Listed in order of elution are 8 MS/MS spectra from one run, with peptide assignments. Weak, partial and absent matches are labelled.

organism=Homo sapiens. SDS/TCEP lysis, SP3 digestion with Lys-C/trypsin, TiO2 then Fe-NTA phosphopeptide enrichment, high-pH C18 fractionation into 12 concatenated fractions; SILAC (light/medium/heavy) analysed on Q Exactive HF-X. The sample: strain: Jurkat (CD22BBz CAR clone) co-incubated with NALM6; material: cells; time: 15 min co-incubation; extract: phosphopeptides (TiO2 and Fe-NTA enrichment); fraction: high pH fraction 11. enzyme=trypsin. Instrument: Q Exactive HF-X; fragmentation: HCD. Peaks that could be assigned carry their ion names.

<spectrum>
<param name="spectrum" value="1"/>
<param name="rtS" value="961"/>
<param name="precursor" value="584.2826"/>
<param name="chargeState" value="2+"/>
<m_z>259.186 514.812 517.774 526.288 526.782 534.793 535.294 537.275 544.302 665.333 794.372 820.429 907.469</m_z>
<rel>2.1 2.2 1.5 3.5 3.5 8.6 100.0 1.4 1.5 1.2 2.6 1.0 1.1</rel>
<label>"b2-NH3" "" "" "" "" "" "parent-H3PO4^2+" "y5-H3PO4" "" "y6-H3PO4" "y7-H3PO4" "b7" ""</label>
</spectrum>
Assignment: LR[+6.0201]EQGTES[+79.9663]R[+6.0201] (confidence 0.90)
Protein: Lamina-associated polypeptide 2, isoform alpha (TMPO, P42166)

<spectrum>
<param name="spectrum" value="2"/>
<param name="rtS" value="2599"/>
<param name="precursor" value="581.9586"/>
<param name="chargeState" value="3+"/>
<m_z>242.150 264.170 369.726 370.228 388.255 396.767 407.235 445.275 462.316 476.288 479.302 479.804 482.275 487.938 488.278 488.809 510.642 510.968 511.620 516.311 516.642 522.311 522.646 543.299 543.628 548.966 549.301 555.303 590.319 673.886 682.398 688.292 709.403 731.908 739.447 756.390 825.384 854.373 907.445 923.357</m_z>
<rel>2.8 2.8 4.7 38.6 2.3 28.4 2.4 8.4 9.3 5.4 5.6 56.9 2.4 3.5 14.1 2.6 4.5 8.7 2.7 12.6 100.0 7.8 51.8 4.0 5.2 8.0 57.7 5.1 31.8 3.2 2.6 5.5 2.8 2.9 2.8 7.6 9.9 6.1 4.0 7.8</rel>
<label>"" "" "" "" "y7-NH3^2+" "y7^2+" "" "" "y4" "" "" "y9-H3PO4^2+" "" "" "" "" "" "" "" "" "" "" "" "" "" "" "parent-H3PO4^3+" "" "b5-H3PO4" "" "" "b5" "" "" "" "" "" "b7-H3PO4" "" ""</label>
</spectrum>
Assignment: LAC[+57.0215]R[+6.0201]T[+79.9663]PS[+79.9663]PAR[+6.0201]PALR[+6.0201] (confidence 0.60)

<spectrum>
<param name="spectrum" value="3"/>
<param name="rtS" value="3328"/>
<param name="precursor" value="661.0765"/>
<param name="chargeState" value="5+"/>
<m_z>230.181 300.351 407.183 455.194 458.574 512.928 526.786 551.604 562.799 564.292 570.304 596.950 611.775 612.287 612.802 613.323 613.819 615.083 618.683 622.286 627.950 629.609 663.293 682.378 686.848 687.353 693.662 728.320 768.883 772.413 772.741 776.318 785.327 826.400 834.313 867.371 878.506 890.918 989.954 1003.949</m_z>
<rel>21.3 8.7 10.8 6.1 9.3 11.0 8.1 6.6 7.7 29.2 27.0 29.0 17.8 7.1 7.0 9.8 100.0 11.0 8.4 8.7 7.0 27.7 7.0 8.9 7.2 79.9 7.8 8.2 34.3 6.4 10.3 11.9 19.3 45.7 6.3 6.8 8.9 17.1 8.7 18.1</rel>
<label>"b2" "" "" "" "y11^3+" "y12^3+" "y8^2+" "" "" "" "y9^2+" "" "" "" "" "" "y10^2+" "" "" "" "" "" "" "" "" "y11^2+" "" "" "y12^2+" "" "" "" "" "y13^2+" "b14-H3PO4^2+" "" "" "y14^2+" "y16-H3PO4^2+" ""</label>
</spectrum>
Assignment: K[+4.0251]PHDC[+57.0215]ES[+79.9663]STVS[+79.9663]EEDYFSSHR[+6.0201]DELQSR[+6.0201] (confidence 0.35); else K[+4.0251]PHDC[+57.0215]ESS[+79.9663]TVS[+79.9663]EEDYFSSHR[+6.0201]DELQSR[+6.0201] (confidence 0.30); else K[+4.0251]PHDC[+57.0215]ESST[+79.9663]VS[+79.9663]EEDYFSSHR[+6.0201]DELQSR[+6.0201] (confidence 0.15); else K[+4.0251]PHDC[+57.0215]ES[+79.9663]S[+79.9663]TVSEEDYFSSHR[+6.0201]DELQSR[+6.0201] (confidence 0.05)
Protein: Protein FAM83D (FAM83D, Q9H4H8)

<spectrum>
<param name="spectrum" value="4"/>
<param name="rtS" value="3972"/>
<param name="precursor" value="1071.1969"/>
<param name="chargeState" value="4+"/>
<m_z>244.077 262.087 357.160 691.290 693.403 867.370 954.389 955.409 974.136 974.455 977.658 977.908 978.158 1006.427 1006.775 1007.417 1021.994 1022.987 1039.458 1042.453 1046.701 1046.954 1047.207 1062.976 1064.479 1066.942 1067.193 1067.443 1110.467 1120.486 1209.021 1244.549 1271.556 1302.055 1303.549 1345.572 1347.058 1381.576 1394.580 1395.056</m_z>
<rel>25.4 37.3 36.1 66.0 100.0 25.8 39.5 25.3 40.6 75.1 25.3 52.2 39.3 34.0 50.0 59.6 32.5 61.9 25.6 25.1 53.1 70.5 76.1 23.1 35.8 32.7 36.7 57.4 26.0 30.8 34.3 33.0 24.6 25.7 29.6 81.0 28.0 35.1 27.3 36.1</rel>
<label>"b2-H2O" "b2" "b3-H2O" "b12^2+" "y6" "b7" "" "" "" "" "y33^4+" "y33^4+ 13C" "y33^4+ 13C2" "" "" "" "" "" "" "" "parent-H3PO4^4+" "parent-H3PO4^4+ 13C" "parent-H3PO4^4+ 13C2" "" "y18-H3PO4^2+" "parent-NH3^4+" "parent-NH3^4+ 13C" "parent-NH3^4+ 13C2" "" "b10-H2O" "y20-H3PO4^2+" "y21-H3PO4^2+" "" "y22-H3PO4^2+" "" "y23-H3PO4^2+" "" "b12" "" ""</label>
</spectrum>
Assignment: C[+57.0215]TLPEHESPSQDISDAC[+57.0215]EAESTER[+6.0201]C[+57.0215]EMS[+79.9663]EHPSQTVR[+6.0201] (confidence 0.50); else C[+57.0215]TLPEHESPSQDISDAC[+57.0215]EAES[+79.9663]TER[+6.0201]C[+57.0215]EMSEHPSQTVR[+6.0201] (confidence 0.25); else C[+57.0215]TLPEHESPSQDISDAC[+57.0215]EAEST[+79.9663]ER[+6.0201]C[+57.0215]EMSEHPSQTVR[+6.0201] (confidence 0.10)
Protein: Leucine-rich repeat flightless-interacting protein 1 (LRRFIP1, Q32MZ4)

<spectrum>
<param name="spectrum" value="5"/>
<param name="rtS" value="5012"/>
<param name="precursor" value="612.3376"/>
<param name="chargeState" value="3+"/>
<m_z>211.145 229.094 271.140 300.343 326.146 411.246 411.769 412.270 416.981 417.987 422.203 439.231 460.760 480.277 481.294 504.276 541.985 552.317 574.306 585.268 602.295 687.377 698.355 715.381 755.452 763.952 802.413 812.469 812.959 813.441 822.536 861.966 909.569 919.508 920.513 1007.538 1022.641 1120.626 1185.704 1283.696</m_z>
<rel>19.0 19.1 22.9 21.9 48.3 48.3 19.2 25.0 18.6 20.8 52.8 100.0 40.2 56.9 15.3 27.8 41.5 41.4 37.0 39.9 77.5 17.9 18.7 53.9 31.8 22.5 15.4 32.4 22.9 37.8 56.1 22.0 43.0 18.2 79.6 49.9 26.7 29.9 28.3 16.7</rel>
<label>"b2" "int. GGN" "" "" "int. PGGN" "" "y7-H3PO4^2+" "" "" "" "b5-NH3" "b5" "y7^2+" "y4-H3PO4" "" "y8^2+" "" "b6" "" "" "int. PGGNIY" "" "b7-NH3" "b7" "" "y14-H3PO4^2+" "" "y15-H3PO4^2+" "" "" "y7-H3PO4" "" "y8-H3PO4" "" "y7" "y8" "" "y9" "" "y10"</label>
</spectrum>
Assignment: IPGGNIYISPLK[+4.0251]S[+79.9663]PYK[+4.0251] (confidence 0.99)
Protein: Retinoblastoma-associated protein (RB1, P06400)

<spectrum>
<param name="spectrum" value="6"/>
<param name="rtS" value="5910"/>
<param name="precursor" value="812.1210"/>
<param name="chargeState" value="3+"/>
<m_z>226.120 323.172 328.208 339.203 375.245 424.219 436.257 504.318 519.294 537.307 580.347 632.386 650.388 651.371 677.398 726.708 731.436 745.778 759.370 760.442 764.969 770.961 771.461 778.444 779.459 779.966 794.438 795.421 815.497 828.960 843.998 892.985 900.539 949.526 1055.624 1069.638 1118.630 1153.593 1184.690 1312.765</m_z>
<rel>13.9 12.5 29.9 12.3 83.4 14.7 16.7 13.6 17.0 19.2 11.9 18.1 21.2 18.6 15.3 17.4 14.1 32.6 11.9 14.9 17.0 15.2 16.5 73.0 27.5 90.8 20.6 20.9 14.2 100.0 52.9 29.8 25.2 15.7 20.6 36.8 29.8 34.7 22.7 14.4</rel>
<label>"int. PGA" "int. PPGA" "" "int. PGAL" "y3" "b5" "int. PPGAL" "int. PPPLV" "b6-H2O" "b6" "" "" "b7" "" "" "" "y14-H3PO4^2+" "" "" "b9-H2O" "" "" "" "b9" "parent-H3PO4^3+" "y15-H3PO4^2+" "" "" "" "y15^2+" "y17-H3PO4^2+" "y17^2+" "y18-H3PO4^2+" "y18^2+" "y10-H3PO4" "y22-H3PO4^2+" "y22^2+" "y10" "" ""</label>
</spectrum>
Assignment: TPPGALLGAPPPLVPAPR[+6.0201]PSS[+79.9663]PPR[+6.0201] (confidence 0.75); else TPPGALLGAPPPLVPAPR[+6.0201]PS[+79.9663]SPPR[+6.0201] (confidence 0.15)
Protein: Probable fibrosin-1 (FBRS, Q9HAH7)

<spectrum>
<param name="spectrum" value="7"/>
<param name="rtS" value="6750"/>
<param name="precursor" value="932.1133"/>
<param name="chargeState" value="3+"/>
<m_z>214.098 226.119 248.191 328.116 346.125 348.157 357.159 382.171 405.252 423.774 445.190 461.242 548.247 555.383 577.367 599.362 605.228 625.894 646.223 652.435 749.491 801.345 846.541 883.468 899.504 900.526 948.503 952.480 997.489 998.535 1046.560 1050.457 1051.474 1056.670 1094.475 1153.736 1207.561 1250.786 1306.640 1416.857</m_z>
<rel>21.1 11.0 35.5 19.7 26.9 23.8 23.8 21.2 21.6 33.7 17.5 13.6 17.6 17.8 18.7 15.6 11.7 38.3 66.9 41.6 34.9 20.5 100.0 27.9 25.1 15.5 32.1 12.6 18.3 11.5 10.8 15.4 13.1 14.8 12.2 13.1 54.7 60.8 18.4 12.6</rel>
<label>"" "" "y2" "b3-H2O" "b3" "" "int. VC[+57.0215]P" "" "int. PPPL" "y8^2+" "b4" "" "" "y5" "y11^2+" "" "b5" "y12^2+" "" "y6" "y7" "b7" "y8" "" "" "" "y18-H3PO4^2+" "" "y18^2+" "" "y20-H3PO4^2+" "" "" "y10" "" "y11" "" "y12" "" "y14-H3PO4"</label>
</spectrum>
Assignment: ESEVC[+57.0215]PVPTNS[+79.9663]PS[+79.9663]PPPLPPPPPLPK[+4.0251] (confidence 0.65); else ESEVC[+57.0215]PVPT[+79.9663]NS[+79.9663]PSPPPLPPPPPLPK[+4.0251] (confidence 0.20); else ESEVC[+57.0215]PVPT[+79.9663]NSPS[+79.9663]PPPLPPPPPLPK[+4.0251] (confidence 0.10)
Protein: Zinc finger and BTB domain-containing protein 21 (ZBTB21, Q9ULJ3)

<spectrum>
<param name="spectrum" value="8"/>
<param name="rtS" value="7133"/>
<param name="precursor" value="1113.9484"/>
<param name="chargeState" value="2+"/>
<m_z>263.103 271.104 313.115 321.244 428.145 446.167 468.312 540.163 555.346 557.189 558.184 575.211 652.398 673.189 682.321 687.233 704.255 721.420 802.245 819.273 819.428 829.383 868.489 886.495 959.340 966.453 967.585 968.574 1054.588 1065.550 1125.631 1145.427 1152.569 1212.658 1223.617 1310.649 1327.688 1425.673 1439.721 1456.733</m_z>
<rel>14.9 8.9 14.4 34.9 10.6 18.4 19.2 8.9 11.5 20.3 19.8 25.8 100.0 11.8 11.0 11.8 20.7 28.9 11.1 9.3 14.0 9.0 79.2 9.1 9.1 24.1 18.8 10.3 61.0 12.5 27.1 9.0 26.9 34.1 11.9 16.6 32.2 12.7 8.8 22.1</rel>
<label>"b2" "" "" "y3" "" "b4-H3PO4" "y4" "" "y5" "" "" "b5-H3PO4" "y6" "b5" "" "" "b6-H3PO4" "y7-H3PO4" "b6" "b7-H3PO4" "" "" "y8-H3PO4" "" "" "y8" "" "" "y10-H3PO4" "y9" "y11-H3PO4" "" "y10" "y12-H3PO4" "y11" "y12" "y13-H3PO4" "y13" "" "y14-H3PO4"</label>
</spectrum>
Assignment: FDS[+79.9663]NEEDSASVFS[+79.9663]PSFGLK[+4.0251] (confidence 0.99)
Protein: DNA topoisomerase 2-beta (TOP2B, Q02880)